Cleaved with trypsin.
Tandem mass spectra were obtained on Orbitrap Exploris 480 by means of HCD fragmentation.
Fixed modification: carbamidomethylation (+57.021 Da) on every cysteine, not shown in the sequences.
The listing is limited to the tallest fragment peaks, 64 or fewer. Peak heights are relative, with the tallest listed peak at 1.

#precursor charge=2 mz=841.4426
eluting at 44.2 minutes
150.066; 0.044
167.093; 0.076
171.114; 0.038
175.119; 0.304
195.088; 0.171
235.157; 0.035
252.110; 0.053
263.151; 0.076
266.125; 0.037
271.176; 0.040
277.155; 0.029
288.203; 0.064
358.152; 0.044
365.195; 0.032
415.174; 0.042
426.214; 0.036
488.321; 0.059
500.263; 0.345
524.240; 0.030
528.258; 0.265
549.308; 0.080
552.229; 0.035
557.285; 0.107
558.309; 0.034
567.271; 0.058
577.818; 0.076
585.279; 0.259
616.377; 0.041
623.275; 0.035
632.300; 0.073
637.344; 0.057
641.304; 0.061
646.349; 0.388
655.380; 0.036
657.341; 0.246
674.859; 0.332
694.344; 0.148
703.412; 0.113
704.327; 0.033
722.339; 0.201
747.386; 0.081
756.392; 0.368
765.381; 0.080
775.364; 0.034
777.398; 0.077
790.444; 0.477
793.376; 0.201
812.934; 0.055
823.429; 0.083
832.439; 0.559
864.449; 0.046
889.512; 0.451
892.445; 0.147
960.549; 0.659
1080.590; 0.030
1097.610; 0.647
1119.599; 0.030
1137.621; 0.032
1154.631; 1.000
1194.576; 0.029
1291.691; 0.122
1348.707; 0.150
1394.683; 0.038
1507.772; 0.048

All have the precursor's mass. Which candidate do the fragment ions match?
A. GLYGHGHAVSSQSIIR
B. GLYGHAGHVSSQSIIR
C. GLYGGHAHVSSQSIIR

Select A (GLYGHGHAVSSQSIIR). b and y ions that find a matching peak: 28 for A, 23 for B and 23 for C.

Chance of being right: 99%
Annotated peaks: y11 1154.631, y9 960.549, y10 1097.610, parent-H2O^2 832.439, y7 790.444, y8 889.512, y12^2 646.349, y14^2 756.392, a5 500.263, y13^2 674.859, y1 175.119, b5 528.258, b6 585.279, b7 722.339, b8 793.376, internal GH 195.088, y13 1348.707, a7 694.344, b9 892.445, y12 1291.691, y6 703.412, a6 557.285, y14-H2O^2 747.386, y10^2 549.308, a8 765.381, y11^2 577.818, internal GH-CO 167.093, b13-H2O^2 632.300, y2 288.203, b13^2 641.304, y4 488.321, b6-H2O 567.271, y12-H2O^2 637.344, y15^2 812.934, internal GHG 252.110, b15 1507.772, a9 864.449, internal YGH 358.152, internal YGHG 415.174, y5 616.377, y2-NH3 271.176, b2 171.114, b14 1394.683, internal GHA 266.125, b8-H2O 775.364, b7-H2O 704.327, internal GHAV 365.195, y10-NH3 1080.590, b12 1194.576, internal LY 277.155